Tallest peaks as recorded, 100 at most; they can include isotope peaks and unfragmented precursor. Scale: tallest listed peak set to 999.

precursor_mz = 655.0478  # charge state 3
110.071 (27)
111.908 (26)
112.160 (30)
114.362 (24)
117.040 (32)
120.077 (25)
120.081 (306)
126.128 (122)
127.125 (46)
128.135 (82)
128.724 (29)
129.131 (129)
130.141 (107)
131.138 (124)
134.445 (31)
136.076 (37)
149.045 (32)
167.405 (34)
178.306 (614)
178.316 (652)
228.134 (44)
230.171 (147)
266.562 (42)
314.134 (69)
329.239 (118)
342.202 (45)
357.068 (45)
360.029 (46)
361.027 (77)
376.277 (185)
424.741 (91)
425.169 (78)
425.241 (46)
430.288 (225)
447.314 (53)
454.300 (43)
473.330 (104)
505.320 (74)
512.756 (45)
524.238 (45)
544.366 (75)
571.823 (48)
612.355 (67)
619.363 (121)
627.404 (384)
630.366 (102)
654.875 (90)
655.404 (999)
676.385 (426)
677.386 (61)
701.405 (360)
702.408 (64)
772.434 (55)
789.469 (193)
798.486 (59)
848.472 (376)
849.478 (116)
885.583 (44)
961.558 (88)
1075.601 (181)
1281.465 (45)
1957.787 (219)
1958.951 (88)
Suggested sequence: (tmt)-DLATAFLNVLGNEK(tmt)
Match confidence: secure
PTMs: a TMT 6/10/11-plex tag on the N-terminus and a TMT 6/10/11-plex tag on K14 | Precursor error: +1.2 ppm | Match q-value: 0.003 | Neutral mass: 1962.122 Da | Stretches of unproven order: D1-T4
Peak annotations:
120.081 imm(F)
126.128 tag reporter
127.125 tag reporter
128.135 tag reporter
129.131 tag reporter
130.141 tag reporter
131.138 tag reporter
228.134 LN internal
230.171 cleaved tag
376.277 y1+
430.288 a2+
505.320 y2+
612.355 b4-H2O+
619.363 y3+
630.366 b4+
676.385 y4+
677.386 y4+ 13C
701.405 b5+
702.408 b5+ 13C
789.469 y5+
848.472 b6+
849.478 b6+ 13C
961.558 b7+
1075.601 b8+

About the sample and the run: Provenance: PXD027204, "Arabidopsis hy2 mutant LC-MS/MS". Sample from Arabidopsis thaliana. Sample conditions: strain: Col-4; material: seedlings; genotype: wild type; medium: half-strength Murashige and Skoog, 1% sucrose, agar; fraction: 5. Proteins were proteolysed with trypsin. How were the spectra acquired? On Orbitrap Fusion Lumos, using HCD.